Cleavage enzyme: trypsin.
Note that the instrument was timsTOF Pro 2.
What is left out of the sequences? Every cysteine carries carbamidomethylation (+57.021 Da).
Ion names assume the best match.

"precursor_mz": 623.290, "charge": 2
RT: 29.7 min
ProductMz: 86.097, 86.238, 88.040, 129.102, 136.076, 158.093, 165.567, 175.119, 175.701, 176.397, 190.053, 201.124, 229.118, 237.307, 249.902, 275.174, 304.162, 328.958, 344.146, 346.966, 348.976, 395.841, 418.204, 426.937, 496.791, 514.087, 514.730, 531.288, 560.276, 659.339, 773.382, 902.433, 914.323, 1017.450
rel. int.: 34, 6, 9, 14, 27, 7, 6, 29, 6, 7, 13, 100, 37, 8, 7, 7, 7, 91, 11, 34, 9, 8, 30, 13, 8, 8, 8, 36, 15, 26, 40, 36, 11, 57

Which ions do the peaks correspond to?
86.097 immonium L/I
88.040 a1
158.093 y1-17
175.119 y1
201.124 a2
229.118 b2
304.162 y2
344.146 b3
418.204 y3
531.288 y4
659.339 y5
773.382 y6
902.433 y7
1017.450 y8

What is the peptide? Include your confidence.
#1 DLDENQLNER: high, 99%

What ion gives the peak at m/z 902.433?
The peak at m/z 902.433 belongs to y7, i.e. the last 7 residues (ENQLNER), charge 1+.

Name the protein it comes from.
proline--tRNA ligase (GSPATT00000999001, A0CKG8), residues 499 to 508.

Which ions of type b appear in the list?
b2 and b3.